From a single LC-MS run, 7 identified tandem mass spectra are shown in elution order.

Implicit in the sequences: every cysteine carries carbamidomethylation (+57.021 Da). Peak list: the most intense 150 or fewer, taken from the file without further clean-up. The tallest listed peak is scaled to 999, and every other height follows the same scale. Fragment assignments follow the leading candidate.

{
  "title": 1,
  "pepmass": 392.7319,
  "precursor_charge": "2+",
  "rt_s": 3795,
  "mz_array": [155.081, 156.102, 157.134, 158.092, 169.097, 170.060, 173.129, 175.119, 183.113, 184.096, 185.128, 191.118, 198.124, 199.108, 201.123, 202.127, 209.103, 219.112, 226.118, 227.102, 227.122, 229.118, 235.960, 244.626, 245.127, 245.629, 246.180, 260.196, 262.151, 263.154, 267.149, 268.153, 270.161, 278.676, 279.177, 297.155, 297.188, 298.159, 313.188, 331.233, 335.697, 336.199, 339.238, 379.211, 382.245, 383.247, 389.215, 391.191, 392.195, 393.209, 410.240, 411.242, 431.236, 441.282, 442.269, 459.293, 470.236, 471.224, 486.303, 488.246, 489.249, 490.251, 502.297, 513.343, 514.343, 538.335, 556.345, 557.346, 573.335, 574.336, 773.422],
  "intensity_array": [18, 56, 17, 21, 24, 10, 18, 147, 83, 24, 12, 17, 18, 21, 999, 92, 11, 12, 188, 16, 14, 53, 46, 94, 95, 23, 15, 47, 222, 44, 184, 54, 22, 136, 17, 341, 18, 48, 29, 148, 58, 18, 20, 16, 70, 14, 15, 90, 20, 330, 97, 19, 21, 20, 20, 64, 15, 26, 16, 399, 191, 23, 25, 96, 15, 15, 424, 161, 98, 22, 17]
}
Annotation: 260.196 = y2, 331.233 = y3, 459.293 = y4, 556.345 = y5, 278.676 = y5^2+, 229.118 = b2, 441.282 = y4-H2O, 442.269 = y4-NH3, 270.161 = y5-NH3^2+, 201.123 = a2, 157.134 = int. AL-CO, 185.128 = int. AL, 198.124 = int. PQ-CO, 226.118 = int. PQ, 297.155 = int. PQA, 313.188 = int. QAL, 410.240 = int. LPQA, 202.127 = a2 isotope, 227.122 = int. PQ isotope, 279.177 = y5^2+ isotope, 298.159 = int. PQA isotope, 411.242 = int. LPQA isotope, 557.346 = y5 isotope
Putative peptide: DLPQALK
Estimated confidence: probable

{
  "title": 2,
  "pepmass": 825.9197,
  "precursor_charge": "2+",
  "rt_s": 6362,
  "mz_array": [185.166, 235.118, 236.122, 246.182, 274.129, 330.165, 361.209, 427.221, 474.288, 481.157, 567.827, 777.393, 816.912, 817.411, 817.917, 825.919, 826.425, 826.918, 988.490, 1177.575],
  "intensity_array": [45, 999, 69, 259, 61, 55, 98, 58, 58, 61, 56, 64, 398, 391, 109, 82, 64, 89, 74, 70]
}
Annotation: 246.182 = y2, 361.209 = y3, 474.288 = y4, 988.490 = y9, 235.118 = b2, 777.393 = b7, 816.912 = precursor-H2O^2+, 825.919 = precursor^2+, 330.165 = int. SEI, 427.221 = int. PSEI, 236.122 = b2 isotope, 817.411 = precursor-H2O^2+ isotope, 817.917 = precursor-H2O^2+ 2nd isotope, 826.425 = precursor^2+ isotope
Putative peptide: HPSEIVNVGDEIDVK
Estimated confidence: probable

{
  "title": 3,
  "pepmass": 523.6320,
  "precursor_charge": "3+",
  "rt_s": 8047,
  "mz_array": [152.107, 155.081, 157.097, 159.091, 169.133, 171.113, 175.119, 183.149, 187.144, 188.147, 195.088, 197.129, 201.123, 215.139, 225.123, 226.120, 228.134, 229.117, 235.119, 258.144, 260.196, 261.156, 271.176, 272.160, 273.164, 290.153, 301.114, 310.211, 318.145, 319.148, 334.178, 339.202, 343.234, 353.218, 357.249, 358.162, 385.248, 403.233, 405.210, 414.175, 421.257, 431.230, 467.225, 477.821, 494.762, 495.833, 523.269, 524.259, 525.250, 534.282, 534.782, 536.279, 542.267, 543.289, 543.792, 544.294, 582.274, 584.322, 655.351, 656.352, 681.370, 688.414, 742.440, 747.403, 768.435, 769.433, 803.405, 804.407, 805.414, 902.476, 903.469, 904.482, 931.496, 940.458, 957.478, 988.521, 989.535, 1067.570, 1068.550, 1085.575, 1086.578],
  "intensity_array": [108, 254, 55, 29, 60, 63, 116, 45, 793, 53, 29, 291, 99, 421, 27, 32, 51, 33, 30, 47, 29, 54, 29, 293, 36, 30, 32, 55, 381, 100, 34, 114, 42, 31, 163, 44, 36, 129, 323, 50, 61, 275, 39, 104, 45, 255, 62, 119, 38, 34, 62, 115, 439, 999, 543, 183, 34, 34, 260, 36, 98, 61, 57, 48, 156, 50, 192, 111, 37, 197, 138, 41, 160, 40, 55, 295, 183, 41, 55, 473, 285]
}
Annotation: 261.156 = y2, 405.210 = y4, 542.267 = y5, 655.351 = y6, 768.435 = y7, 931.496 = y8, 988.521 = y9, 494.762 = y9^2+, 1085.575 = y10, 543.289 = y10^2+, 215.139 = b2, 385.248 = b4, 1067.570 = y10-H2O, 1068.550 = y10-NH3, 534.282 = y10-H2O^2+, 534.782 = y10-NH3^2+, 197.129 = b2-H2O, 310.211 = b3-H2O, 187.144 = a2, 357.249 = a4, 155.081 = int. PG, 157.097 = int. GV, 171.113 = int. LG, 195.088 = int. HG, 272.160 = int. TLG, 318.145 = int. PGY, 334.178 = int. GYL, 421.257 = int. LIHG, 431.230 = int. PGYL, 681.370 = int. PGYLIH, 188.147 = a2 isotope, 273.164 = int. TLG isotope, 319.148 = int. PGY isotope, 543.792 = y10^2+ isotope, 544.294 = y10^2+ 2nd isotope, 656.352 = y6 isotope, 769.433 = y7 isotope, 1086.578 = y10 isotope
Putative peptide: LTLGVPGYLIHGSNK
Estimated confidence: secure

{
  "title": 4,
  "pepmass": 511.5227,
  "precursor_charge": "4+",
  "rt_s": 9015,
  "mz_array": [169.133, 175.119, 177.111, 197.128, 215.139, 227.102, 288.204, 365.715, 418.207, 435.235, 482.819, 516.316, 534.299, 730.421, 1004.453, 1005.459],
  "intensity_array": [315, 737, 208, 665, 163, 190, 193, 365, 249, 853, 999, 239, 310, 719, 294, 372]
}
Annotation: 175.119 = y1, 435.235 = y3, 534.299 = y4, 730.421 = y6, 365.715 = y6^2+, 1004.453 = b8, 418.207 = y3-NH3, 169.133 = int. VP-CO, 197.128 = int. VP, 1005.459 = b8 isotope
Putative peptide: LYHEEQFGPLVPVVPYR
Estimated confidence: probable

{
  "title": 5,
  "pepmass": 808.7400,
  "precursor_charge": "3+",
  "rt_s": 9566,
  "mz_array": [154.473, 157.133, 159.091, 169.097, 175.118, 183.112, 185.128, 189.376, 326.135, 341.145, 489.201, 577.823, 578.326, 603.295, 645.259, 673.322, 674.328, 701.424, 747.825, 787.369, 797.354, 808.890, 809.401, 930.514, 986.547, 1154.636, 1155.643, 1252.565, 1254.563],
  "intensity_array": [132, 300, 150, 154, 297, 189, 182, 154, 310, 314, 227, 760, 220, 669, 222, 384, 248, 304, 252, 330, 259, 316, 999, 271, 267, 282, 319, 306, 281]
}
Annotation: 701.424 = y7, 986.547 = y10, 1154.636 = y12, 577.823 = y12^2+, 326.135 = b3, 489.201 = b4, 787.369 = b7, 1252.565 = b12-H2O, 797.354 = b16-NH3^2+, 183.112 = a2, 157.133 = int. IA-CO, 169.097 = int. PA, 185.128 = int. IA, 341.145 = int. PAGD, 578.326 = y12^2+ isotope, 1155.643 = y12 isotope
Putative peptide: [Gln->pyro-Glu]-QVDYINAHGTSTPAGDIAEIAAVK
Estimated confidence: probable

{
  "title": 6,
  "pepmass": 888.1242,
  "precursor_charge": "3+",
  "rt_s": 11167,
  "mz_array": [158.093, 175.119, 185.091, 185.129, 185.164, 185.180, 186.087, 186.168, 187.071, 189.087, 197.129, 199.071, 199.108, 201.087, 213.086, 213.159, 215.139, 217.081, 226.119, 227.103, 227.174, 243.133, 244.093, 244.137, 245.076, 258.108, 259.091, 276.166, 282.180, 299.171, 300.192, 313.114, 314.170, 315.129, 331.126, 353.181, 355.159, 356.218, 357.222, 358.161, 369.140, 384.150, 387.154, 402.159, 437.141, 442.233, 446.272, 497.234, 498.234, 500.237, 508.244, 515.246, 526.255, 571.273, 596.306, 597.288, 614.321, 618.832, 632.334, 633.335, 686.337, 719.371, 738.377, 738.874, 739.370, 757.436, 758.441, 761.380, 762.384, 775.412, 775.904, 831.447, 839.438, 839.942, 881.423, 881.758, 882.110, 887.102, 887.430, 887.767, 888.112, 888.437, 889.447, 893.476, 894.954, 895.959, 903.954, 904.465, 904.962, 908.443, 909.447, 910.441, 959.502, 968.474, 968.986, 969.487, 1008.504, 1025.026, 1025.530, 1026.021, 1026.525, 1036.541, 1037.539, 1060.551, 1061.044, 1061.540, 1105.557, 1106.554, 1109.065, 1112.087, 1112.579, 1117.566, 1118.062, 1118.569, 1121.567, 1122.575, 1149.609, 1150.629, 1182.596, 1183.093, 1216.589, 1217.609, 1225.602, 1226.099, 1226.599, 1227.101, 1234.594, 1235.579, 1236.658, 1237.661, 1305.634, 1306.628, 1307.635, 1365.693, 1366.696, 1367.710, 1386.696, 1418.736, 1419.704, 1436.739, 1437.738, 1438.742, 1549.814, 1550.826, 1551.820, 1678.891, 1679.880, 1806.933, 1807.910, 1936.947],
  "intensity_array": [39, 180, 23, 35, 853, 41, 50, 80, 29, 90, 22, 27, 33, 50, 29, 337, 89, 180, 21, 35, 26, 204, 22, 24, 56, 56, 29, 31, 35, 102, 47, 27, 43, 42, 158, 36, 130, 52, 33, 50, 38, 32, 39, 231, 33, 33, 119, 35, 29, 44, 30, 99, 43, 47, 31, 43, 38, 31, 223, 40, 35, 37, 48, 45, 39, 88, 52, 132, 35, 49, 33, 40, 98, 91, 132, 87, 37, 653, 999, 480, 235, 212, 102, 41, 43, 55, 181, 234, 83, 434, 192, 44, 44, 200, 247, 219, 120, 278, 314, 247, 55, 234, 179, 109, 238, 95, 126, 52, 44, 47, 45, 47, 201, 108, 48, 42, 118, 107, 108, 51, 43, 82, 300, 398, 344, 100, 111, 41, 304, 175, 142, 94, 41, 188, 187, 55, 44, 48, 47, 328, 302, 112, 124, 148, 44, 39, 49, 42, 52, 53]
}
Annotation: 175.119 = y1, 276.166 = y2, 446.272 = y4, 632.334 = y6, 761.380 = y7, 908.443 = y8, 1036.541 = y9, 1149.609 = y10, 1236.658 = y11, 618.832 = y11^2+, 1365.693 = y12, 1436.739 = y13, 1549.814 = y14, 775.412 = y14^2+, 839.438 = y15^2+, 1806.933 = y16, 903.954 = y16^2+, 968.474 = y17^2+, 1025.026 = y18^2+, 1060.551 = y19^2+, 1117.566 = y20^2+, 1225.602 = y22^2+, 213.159 = b2, 300.192 = b3, 614.321 = b6, 1109.065 = b20^2+, 158.093 = y1-NH3, 357.222 = y3-H2O, 1418.736 = y13-H2O, 1419.704 = y13-NH3, 894.954 = y16-H2O^2+, 1216.589 = y22-H2O^2+, 282.180 = b3-H2O, 526.255 = b5-NH3, 596.306 = b6-H2O, 597.288 = b6-NH3, 185.164 = a2, 882.110 = precursor-H2O^3+, 185.129 = int. AL, 186.087 = int. NA, 187.071 = int. EG, 189.087 = int. SE-CO, 199.071 = int. SE-H2O, 201.087 = int. AE, 215.139 = int. LE-CO, 217.081 = int. SE, 243.133 = int. LE, 244.093 = int. EN, 258.108 = int. EQ, 259.091 = int. EE, 299.171 = int. NAL, 313.114 = int. SEN-H2O, 314.170 = int. ALE, 315.129 = int. ENA, 331.126 = int. SEN, 402.159 = int. SENA, 500.237 = int. LEEQ, 186.168 = a2 isotope, 244.137 = int. LE isotope, 633.335 = y6 isotope, 762.384 = y7 isotope, 839.942 = y15^2+ isotope, 909.447 = y8 isotope, 1025.530 = y18^2+ isotope, 1037.539 = y9 isotope, 1061.044 = y19^2+ isotope, 1061.540 = y19^2+ 2nd isotope, 1226.099 = y22^2+ isotope, 1226.599 = y22^2+ 2nd isotope, 1227.101 = y22^2+ 3rd isotope, 1237.661 = y11 isotope, 1366.696 = y12 isotope, 1367.710 = y12 2nd isotope, 1437.738 = y13 isotope, 1438.742 = y13 2nd isotope, 1550.826 = y14 isotope, 1551.820 = y14 2nd isotope
Putative peptide: LVSENALEEQLAESLKFEGEAVTR
Estimated confidence: secure

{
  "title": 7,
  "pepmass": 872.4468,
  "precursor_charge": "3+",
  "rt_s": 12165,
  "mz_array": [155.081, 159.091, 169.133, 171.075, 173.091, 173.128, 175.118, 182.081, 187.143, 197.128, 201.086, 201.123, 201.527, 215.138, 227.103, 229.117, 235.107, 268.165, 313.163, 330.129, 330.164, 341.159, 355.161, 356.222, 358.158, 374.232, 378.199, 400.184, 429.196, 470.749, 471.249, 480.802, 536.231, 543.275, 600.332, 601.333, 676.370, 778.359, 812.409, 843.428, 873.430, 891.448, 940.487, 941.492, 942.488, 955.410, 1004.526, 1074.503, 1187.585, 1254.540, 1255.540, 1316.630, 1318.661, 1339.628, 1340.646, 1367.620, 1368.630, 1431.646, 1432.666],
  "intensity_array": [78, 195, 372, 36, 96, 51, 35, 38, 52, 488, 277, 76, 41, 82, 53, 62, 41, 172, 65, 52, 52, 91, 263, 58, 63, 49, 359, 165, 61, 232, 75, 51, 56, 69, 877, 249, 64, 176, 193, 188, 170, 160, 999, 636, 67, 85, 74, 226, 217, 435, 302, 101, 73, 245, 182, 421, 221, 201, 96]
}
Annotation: 374.232 = y3, 600.332 = y5, 843.428 = y7, 940.487 = y8, 470.749 = y8^2+, 215.138 = b2, 778.359 = b7, 891.448 = b8, 1004.526 = b9, 197.128 = b2-H2O, 268.165 = b3-H2O, 187.143 = a2, 155.081 = int. PG, 173.091 = int. TA, 173.128 = int. SL-CO, 201.086 = int. AE, 201.123 = int. SL, 227.103 = int. PE, 229.117 = int. LD, 235.107 = int. AY, 330.129 = int. AEE, 330.164 = int. LES, 341.159 = int. PGW, 355.161 = int. PEQ, 159.091 = immonium W, 471.249 = y8^2+ isotope, 601.333 = y5 isotope, 941.492 = y8 isotope, 942.488 = y8 2nd isotope
Putative peptide: ITAYAEELLESLDNLPGWPEQVK
Estimated confidence: probable

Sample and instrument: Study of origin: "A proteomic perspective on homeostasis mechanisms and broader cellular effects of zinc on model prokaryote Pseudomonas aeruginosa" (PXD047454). The sample was obtained from Pseudomonas aeruginosa PAO1. Sample details: material: cells; medium: M9 minimal medium; time: 16 h (mid-log phase). Cleaved with trypsin. The peptides were measured on Q Exactive.